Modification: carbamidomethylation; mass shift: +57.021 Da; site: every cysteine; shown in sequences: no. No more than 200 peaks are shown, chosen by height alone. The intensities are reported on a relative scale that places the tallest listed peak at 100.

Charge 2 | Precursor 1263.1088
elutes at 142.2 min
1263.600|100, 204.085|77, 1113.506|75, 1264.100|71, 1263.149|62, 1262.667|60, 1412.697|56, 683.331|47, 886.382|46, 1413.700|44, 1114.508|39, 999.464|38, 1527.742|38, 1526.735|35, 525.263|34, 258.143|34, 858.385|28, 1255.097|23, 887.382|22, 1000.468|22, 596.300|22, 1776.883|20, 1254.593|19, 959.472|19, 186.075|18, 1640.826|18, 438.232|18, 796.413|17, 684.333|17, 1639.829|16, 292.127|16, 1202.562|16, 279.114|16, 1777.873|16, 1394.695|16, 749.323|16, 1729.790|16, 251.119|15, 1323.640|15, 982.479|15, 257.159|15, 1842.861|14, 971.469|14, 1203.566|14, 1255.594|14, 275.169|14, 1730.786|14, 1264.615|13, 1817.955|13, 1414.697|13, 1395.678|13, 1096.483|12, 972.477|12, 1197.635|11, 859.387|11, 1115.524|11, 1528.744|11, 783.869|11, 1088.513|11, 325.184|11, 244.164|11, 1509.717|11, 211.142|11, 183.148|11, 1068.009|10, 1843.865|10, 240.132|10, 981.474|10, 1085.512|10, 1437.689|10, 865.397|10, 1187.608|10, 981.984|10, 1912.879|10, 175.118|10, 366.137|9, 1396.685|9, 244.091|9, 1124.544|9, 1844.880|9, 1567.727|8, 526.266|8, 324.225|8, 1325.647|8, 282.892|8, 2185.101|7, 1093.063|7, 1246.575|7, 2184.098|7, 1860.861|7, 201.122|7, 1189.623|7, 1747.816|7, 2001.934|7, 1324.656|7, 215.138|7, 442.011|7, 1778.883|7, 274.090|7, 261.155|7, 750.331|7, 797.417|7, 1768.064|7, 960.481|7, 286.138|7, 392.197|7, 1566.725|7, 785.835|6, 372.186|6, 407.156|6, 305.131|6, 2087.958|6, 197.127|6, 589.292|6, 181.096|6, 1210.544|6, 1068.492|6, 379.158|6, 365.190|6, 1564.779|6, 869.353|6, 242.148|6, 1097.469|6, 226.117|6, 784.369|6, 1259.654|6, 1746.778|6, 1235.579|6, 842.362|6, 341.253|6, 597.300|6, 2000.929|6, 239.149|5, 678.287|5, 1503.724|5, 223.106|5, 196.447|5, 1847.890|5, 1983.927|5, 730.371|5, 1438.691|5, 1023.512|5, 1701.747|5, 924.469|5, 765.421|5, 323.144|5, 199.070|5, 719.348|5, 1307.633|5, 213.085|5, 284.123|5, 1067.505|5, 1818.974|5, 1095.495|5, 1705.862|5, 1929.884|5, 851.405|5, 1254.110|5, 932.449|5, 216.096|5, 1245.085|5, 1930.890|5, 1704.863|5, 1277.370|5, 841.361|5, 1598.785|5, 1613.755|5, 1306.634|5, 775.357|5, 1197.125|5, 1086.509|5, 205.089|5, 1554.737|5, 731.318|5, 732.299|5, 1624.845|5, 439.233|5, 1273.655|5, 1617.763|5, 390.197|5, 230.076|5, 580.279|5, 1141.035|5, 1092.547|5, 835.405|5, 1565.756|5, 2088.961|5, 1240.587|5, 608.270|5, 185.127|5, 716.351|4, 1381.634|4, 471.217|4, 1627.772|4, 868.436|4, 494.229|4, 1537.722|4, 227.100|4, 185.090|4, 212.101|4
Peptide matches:
* MFLGDNAHLNPINEYLSASYQK	0.99
Molecular formula: C113H169N29O35S | Calculated monoisotopic mass: 2524.2057 Da | Bond coverage: 17 of 21 | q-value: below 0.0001 | Protein's organism: Sparus aurata
Marked peaks:
| m/z | ion |
|---|---|
| 183.148 | internal PI-CO |
| 201.122 | internal LS |
| 211.142 | internal PI |
| 212.101 | internal NP |
| 216.096 | internal NE-CO |
| 230.076 | internal DN |
| 244.091 | internal NE |
| 251.119 | a2 |
| 257.159 | y2-H2O |
| 258.143 | y2-NH3 |
| 275.169 | y2 |
| 279.114 | b2 |
| 286.138 | internal LGD |
| 292.127 | internal YQ |
| 323.144 | internal NAH |
| 325.184 | internal LNP |
| 365.190 | internal HLN |
| 379.158 | internal SYQ |
| 392.197 | b3 |
| 407.156 | internal NEY |
| 438.232 | y3 |
| 439.233 | y3 iso1 |
| 525.263 | y4 |
| 526.266 | y4 iso1 |
| 596.300 | y5 |
| 597.300 | y5 iso1 |
| 678.287 | b6 |
| 683.331 | y6 |
| 684.333 | y6 iso1 |
| 719.348 | b13(2+) |
| 730.371 | internal PINEYL |
| 731.318 | b7-H2O |
| 732.299 | b7-NH3 |
| 749.323 | b7 |
| 750.331 | b7 iso1 |
| 775.357 | b14-NH3(2+) |
| 783.869 | b14(2+) |
| 784.369 | b14(2+) iso1 |
| 796.413 | y7 |
| 797.417 | y7 iso1 |
| 858.385 | a8 |
| 859.387 | a8 iso1 |
| 865.397 | b15(2+) |
| 869.353 | b8-NH3 |
| 886.382 | b8 |
| 887.382 | b8 iso1 |
| 924.469 | y16(2+) |
| 959.472 | y8 |
| 960.481 | y8 iso1 |
| 971.469 | a9 |
| 972.477 | a9 iso1 |
| 981.474 | y17(2+) |
| 981.984 | y17(2+) iso1 |
| 982.479 | y17(2+) iso2 |
| 999.464 | b9 |
| 1000.468 | b9 iso1 |
| 1067.505 | y19(2+) |
| 1068.009 | y19(2+) iso1 |
| 1085.512 | a10 |
| 1086.509 | a10 iso1 |
| 1088.513 | y9 |
| 1095.495 | b10-H2O |
| 1096.483 | b10-NH3 |
| 1113.506 | b10 |
| 1114.508 | b10 iso1 |
| 1202.562 | y10 |
| 1203.566 | y10 iso1 |
| 1254.593 | p-NH3(2+) |
| 1255.097 | p-NH3(2+) iso1 |
| 1323.640 | b12 |
| 1394.695 | y12-H2O |
| 1395.678 | y12-NH3 |
| 1396.685 | y12-NH3 iso1 |
| 1412.697 | y12 |
| 1413.700 | y12 iso1 |
| 1414.697 | y12 iso2 |
| 1437.689 | b13 |
| 1438.691 | b13 iso1 |
| 1509.717 | y13-NH3 |
| 1526.735 | y13 |
| 1527.742 | y13 iso1 |
| 1528.744 | y13 iso2 |
| 1566.725 | b14 |
| 1567.727 | b14 iso1 |
| 1639.829 | y14 |
| 1640.826 | y14 iso1 |
| 1729.790 | b15 |
| 1730.786 | b15 iso1 |
| 1776.883 | y15 |
| 1777.873 | y15 iso1 |
| 1778.883 | y15 iso2 |
| 1842.861 | b16 |
| 1843.865 | b16 iso1 |
| 1844.880 | b16 iso2 |
| 1912.879 | b17-NH3 |
| 1983.927 | b18-NH3 |
| 2000.929 | b18 |
| 2001.934 | b18 iso1 |
| 2087.958 | b19 |
| 2088.961 | b19 iso1 |
Another precursor seems to contribute: RLPALTNPYAVAMTSYALAQENK, charge 2, m/z 1261.66; its peaks: y2 261.155, y3 390.197, y5 589.292, y10 1124.544, y11 1255.594

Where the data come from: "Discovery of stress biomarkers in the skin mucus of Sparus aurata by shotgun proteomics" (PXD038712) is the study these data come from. Sample origin: Sparus aurata. Conditions of this sample: material: skin mucus; treatment: hypoxia. The proteins underwent trypsin digestion. The data come from Q Exactive.